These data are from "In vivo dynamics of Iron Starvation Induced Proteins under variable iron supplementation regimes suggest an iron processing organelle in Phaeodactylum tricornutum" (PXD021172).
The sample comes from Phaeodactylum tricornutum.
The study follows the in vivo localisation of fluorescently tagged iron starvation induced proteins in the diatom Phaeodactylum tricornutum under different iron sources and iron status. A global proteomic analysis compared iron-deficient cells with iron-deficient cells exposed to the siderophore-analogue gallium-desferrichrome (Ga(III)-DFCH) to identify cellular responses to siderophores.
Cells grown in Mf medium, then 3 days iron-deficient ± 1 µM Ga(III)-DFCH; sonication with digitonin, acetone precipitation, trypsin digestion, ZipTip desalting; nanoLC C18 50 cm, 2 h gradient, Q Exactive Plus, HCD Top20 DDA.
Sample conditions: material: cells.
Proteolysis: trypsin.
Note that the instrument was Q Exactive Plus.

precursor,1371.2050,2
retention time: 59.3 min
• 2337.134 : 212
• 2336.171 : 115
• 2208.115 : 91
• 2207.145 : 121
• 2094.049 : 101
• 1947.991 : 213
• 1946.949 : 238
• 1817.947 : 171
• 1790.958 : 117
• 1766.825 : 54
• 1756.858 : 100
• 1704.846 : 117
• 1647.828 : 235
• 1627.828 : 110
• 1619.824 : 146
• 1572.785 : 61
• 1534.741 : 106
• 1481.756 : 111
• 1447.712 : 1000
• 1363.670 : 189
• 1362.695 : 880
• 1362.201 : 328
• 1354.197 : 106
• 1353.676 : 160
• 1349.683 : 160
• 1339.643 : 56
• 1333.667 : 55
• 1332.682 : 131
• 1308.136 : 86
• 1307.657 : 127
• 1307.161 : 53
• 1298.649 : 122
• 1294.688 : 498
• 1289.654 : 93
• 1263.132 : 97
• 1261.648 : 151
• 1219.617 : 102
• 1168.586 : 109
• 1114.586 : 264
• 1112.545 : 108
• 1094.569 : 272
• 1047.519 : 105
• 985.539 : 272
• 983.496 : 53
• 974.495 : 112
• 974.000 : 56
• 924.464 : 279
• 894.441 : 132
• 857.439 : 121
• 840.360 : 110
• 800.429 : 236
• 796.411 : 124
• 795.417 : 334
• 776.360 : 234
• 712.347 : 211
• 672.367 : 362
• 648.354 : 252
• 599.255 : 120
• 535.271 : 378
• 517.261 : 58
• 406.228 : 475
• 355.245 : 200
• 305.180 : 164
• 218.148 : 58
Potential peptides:
#1 RVVSTEQGKEFADSLGIEFLETSAK: 99%
Modified residues: none; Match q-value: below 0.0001; Protein: Uncharacterized protein (PTTT1_LOCUS22837, A0A8J9S6A1); Protein positions: 84-108; Protein's organism: Phaeodactylum tricornutum; Measured neutral mass: 2740.395 Da
Marked peaks:
* 218.148 = y2
* 305.180 = y3
* 406.228 = y4
* 535.271 = y5
* 648.354 = y6
* 795.417 = y7
* 924.464 = y8
* 1094.569 = y10
* 1294.688 = y12
* 1627.828 = y15
* 1756.858 = y16
* 355.245 = b3
* 672.367 = b6
* 800.429 = b7
* 857.439 = b8
* 985.539 = b9
* 1114.586 = b10
* 1261.648 = b11
* 1332.682 = b12
* 1447.712 = b13
* 1534.741 = b14
* 1647.828 = b15
* 1704.846 = b16
* 1817.947 = b17
* 1946.949 = b18
* 974.000 = b18++
* 2094.049 = b19
* 1047.519 = b19++
* 2207.145 = b20
* 2336.171 = b21
* 1168.586 = b21++
* 517.261 = y5-H2O
* 1619.824 = a15
* 1362.201 = parent-H2O++
* 1362.695 = parent-NH3++
* 974.495 = b18++ iso1